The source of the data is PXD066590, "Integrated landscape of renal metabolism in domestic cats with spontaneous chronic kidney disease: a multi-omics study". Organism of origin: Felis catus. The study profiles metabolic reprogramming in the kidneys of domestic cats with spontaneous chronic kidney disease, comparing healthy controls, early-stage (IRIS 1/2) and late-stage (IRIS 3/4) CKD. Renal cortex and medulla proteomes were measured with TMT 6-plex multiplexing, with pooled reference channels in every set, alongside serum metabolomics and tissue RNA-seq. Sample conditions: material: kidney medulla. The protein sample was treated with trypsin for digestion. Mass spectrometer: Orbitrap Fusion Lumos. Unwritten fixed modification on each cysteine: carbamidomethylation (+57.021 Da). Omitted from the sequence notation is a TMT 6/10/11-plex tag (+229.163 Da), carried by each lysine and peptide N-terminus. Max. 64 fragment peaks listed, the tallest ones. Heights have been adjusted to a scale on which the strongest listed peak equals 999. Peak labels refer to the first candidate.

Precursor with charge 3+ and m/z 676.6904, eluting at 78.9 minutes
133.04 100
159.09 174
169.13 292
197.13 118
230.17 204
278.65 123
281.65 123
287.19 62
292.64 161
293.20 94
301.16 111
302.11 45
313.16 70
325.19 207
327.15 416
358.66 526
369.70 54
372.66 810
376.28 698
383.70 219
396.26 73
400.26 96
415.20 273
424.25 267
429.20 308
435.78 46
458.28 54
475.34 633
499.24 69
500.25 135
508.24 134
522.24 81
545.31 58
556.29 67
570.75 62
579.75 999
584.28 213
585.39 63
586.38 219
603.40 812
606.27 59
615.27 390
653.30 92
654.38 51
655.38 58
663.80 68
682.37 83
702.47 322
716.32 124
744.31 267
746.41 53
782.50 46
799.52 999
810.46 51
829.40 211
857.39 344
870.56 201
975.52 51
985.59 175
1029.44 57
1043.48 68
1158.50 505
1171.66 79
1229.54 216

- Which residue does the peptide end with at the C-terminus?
  Lysine (K)

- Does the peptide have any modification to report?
  No, there is none to report.

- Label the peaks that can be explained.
  376.28 [y1] | 475.34 [y2] | 603.40 [y3] | 702.47 [y4] | 799.52 [y5] | 400.26 [y5 2+] | 870.56 [y6] | 435.78 [y6 2+] | 985.59 [y7] | 1171.66 [y8] | 287.19 [b1] | 424.25 [b2] | 584.28 [b3] | 292.64 [b3 2+] | 744.31 [b4] | 372.66 [b4 2+] | 857.39 [b5] | 429.20 [b5 2+] | 1043.48 [b6] | 522.24 [b6 2+] | 1158.50 [b7] | 579.75 [b7 2+] | 1229.54 [b8] | 615.27 [b8 2+] | 663.80 [b9 2+] | 585.39 [y3-H2O] | 586.38 [y3-NH3] | 782.50 [y5-NH3] | 570.75 [b7-H2O 2+] | 606.27 [b8-H2O 2+] | 396.26 [a2] | 556.29 [a3] | 716.32 [a4] | 829.40 [a5] | 169.13 [internal PV-CO] | 197.13 [internal PV] | 302.11 [internal WD] | 325.19 [internal PVQ] | 133.04 [imm(C(cam))] | 159.09 [imm(W)] | 230.17 [intact tag]

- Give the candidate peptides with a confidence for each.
  GHCCLWDAPVQVK
Estimated confidence: 99%

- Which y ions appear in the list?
  y1, y2, y3, y4, y5, y6, y7 and y8.

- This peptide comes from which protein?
  Uromodulin (UMOD, A0ABI7Z939), residues 255 to 267.